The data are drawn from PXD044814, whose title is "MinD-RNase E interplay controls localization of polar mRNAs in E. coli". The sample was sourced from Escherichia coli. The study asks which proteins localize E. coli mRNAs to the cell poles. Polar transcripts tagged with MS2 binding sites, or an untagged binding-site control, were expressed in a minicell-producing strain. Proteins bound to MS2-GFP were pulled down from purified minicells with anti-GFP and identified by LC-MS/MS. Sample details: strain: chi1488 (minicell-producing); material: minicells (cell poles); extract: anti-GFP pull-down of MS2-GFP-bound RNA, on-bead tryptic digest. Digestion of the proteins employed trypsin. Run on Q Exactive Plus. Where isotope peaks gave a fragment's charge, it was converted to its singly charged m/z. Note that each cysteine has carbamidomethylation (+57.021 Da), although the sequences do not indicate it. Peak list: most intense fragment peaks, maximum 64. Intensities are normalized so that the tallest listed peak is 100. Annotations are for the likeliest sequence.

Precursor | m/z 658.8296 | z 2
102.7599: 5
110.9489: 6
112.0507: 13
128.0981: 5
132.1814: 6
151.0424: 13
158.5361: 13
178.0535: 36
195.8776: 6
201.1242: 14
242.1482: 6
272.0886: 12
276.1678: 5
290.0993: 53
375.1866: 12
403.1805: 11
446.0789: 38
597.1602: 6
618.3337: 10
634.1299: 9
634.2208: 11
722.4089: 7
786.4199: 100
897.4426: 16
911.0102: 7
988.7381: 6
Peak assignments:
242.1482 → int(IQ)
272.0886 → b3-H2O
290.0993 → b3
375.1866 → a4
403.1805 → b4
618.3337 → y6
786.4199 → y8
897.4426 → y9-NH3
Best match: SSDIQPAPVAGM(+15.99)K
Estimated confidence: fairly confident
Mods: oxidation on M12
Calculated monoisotopic mass: 1315.6442 Da
Intensity explained: 52%
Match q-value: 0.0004
Protein match: Thiol:disulfide interchange protein DsbC (dsbC, P0AEG7)
Location: 36-48
Organism: Escherichia coli